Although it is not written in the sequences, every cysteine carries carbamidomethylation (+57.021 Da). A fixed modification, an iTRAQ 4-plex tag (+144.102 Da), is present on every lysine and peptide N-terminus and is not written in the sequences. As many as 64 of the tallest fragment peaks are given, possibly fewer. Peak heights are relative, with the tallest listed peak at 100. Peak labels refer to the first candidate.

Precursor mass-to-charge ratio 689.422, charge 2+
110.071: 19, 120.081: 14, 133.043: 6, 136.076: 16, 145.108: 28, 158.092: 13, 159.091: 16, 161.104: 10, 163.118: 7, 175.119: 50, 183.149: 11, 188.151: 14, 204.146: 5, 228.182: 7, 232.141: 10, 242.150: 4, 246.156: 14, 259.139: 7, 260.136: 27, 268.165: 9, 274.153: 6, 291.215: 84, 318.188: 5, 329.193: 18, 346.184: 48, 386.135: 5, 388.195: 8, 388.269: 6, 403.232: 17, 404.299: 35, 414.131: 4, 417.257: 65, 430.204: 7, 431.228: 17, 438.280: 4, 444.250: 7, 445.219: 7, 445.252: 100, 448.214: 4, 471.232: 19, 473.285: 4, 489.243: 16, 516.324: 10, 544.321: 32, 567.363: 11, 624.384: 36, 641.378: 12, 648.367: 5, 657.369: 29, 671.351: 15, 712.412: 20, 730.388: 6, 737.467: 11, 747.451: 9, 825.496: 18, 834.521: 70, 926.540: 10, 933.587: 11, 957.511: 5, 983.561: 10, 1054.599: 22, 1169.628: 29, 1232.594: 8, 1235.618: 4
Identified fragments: imm(Y) = 136.076; intact tag = 145.108; a1 = 204.146; b1 = 232.141; PIG internal = 268.165; y1 = 291.215; a2 = 318.188; b2 = 346.184; y2 = 404.299; a3 = 417.257; PIGY internal = 431.228; b3 = 445.252; a4 = 516.324; b4 = 544.321; y3 = 567.363; y4 = 624.384; b5 = 641.378; y5 = 737.467; y6 = 834.521; y7 = 933.587; b8-NH3 = 957.511
Suggested sequence: SNVVPIGYIK, 99%
Calculated mass: 1376.8271 Da
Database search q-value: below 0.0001
From protein: Armadillo repeat-containing protein 3 (Armc3, A2AU72)
Protein positions: 791-800
Measured neutral mass: 1376.829 Da
Order taken from the database: none

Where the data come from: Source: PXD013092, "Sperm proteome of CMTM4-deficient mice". Species: Mus musculus. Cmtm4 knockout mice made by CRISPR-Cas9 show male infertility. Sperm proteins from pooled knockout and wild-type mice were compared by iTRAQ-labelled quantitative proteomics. Experimental condition: material: sperm; itraq mix: Cmtm4 knockout and wild type. Protease for the digest: trypsin. The instrument in this experiment was Q Exactive.